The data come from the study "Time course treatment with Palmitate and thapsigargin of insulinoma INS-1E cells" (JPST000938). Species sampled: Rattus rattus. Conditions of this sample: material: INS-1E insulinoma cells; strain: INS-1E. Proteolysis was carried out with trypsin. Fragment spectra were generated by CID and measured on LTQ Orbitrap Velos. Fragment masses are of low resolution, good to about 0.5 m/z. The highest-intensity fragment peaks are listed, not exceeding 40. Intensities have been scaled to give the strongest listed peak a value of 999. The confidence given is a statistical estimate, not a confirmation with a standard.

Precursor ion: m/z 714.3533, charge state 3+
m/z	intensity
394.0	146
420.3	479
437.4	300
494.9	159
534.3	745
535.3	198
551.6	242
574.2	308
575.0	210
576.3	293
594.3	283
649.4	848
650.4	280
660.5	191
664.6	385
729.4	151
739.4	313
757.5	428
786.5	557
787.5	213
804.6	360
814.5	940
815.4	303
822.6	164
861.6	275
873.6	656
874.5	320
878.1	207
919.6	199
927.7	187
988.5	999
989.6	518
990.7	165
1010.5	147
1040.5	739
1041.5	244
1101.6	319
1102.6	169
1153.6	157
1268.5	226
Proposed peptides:
#1 (+304.21)-DSSYGPEIDSHDFVLR | very high
Mods: an iTRAQ 8-plex tag on the N-terminus
Formula: C87[13C]7H141N24[15N]O32
Theoretical neutral mass: 2140.0380 Da
Mass error: +0.0 ppm
Explained intensity: 88%
Bond coverage: 12 of 15
Source protein: CMP-N-acetylneuraminate-beta-galactosamide-alpha-2,3-sialyltransferase 1 (St3gal1, Q6H8N0)
Position in protein: 153-168
Precursor neutral mass: 2140.038 Da
Peaks accounted for: 988.5 (y8+), 814.5 (b5+), 649.4 (y5+), 534.3 (y4+), 1040.5 (b7+), 873.6 (y7+), 786.5 (y6+), 989.6 (y8+ 13C), 420.3 (b1+), 757.5 (b4+), 664.6 (y11++), 804.6 (b12++), 874.5 (y7+ 13C), 1101.6 (y9+), 739.4 (b4-H2O+), 815.4 (b5+ 13C), 576.3 (b3-H2O+), 594.3 (b3+), 650.4 (y5+ 13C), 861.6 (y15++), 1041.5 (b7+ 13C), 551.6 (y9++), 1268.5 (b9+), 787.5 (y6+ 13C), 878.1 (b13++), 535.3 (y4+ 13C), 927.7 (b14++), 1102.6 (y9+ 13C), 494.9 (y8++), 1153.6 (b8+), 729.4 (a4+), 394.0 (y6++)